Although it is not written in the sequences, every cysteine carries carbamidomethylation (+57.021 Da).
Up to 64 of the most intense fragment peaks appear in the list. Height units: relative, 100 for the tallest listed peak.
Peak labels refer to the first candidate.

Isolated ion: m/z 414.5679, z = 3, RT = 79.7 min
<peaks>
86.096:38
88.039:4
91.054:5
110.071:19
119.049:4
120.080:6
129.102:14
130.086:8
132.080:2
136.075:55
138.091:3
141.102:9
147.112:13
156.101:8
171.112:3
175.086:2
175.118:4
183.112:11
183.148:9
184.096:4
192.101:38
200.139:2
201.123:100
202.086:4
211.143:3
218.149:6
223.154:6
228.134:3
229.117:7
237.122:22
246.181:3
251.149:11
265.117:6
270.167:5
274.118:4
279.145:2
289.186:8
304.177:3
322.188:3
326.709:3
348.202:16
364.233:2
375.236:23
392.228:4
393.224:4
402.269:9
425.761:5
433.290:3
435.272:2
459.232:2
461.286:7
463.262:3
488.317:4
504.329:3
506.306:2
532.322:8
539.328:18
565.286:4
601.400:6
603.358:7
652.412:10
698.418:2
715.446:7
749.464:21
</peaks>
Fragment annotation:
m/z 86.096: imm L/I
m/z 88.039: a1+
m/z 110.071: imm H
m/z 129.102: y1-H2O+
m/z 130.086: y1-NH3+
m/z 136.075: imm Y
m/z 147.112: y1+
m/z 183.148: int(PL-CO)
m/z 200.139: y2-H2O+
m/z 201.123: a2+
m/z 211.143: int(PL)
m/z 218.149: y2+
m/z 223.154: int(LH-CO)
m/z 229.117: b2+
m/z 237.122: int(YT-CO)
m/z 251.149: int(LH)
m/z 265.117: int(YT)
m/z 270.167: y5++
m/z 289.186: y3+
m/z 322.188: int(HIA)
m/z 326.709: y6++
m/z 348.202: int(PLH)
m/z 364.233: int(LHI)
m/z 375.236: y7++
m/z 393.224: int(HIAA)
m/z 402.269: y4+
m/z 425.761: y8++
m/z 435.272: int(LHIA)
m/z 461.286: int(PLHI)
m/z 532.322: int(PLHIA)
m/z 539.328: y5+
m/z 603.358: int(PLHIAA)
m/z 652.412: y6+
m/z 749.464: y7+
Assignment: DLYTPLHIAAK
Posterior probability: 99%
Other candidates: n/a
Modifications: none
Precursor mass error: +0.2 ppm
Intensity explained: 75%
Backbone bonds with an ion: 9 of 10
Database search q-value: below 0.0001

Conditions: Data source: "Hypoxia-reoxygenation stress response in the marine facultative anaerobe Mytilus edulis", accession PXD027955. Biological source: Mytilus edulis. Sample conditions: material: digestive gland mitochondria; extract: phosphoprotein enrichment; treatment: normoxic control. Protease used: trypsin. Data were collected on Q Exactive.